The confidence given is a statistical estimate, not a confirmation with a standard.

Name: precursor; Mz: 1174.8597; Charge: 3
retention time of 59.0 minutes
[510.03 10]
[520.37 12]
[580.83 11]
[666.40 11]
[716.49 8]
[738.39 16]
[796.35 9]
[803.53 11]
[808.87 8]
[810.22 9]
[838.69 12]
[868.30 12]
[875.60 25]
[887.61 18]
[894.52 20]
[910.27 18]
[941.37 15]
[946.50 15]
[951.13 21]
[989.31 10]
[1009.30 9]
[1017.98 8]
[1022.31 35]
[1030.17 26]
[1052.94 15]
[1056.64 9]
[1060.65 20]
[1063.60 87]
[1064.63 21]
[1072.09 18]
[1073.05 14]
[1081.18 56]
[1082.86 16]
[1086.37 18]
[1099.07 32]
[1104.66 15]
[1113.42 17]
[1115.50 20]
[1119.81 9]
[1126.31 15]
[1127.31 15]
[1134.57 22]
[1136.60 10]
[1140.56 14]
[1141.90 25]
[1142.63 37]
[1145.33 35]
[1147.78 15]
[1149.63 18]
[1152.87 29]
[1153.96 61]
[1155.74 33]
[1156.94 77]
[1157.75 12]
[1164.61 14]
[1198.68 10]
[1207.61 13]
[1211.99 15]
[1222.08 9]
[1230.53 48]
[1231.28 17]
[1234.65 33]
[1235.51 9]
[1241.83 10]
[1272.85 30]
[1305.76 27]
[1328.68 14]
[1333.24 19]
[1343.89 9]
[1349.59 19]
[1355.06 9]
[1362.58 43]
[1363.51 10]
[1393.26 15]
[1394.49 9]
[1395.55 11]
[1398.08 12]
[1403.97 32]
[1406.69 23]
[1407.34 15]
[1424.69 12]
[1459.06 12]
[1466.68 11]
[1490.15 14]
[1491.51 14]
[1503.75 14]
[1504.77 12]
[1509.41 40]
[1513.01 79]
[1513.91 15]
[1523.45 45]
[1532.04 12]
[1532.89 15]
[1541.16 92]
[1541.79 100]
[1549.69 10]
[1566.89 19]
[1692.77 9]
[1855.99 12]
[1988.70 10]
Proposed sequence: DLNVGPDDQFHIQM[Oxidation]M[Oxidation]GSGWGAGNPVEFLSDTR
Estimated probability: 99%
Modified residues: oxidation on M14 and oxidation on M15; Elemental formula: C151H224N42O52S2; Explained intensity: 40%; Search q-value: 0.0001; Precursor neutral mass: 3521.557 Da; Order taken from the database: D1-L2, N3-V4, P6-D7, Q9-F10, H11-I12, G18-W19, G22-N23, P24-V25, D30-R32
Annotation: [(738.39, "y6"), (803.53, "y15 2+"), (875.60, "y17 2+"), (887.61, "b15 2+"), (1022.31, "y19 2+"), (1063.60, "y9"), (1064.63, "y9 isotope"), (1081.18, "b19 2+"), (1086.37, "y20 2+"), (1099.07, "y30 3+"), (1145.33, "b21 2+"), (1211.99, "y22 2+"), (1230.53, "b23 2+"), (1234.65, "y11"), (1235.51, "y11 isotope"), (1305.76, "y12"), (1328.68, "b25 2+"), (1349.59, "y24 2+"), (1362.58, "y13"), (1363.51, "y13 isotope"), (1393.26, "b26 2+"), (1406.69, "y25 2+"), (1466.68, "b27 2+"), (1513.01, "y27 2+"), (1523.45, "b28 2+"), (1541.16, "y28 2+"), (1566.89, "b29 2+"), (1692.77, "y16")]

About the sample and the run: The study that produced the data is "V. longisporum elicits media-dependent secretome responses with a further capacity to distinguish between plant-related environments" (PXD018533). Organism of origin: Verticillium longisporum. Conditions of this sample: strain: Vl43; material: culture supernatant (exoproteome); medium: simulated xylem medium; time: 4 days in test medium after 4 days pre-culture. Proteolytic enzyme: trypsin. Fragment spectra were generated by CID and measured on LTQ Orbitrap Velos. MS2 resolution: low (0.5 m/z tolerance).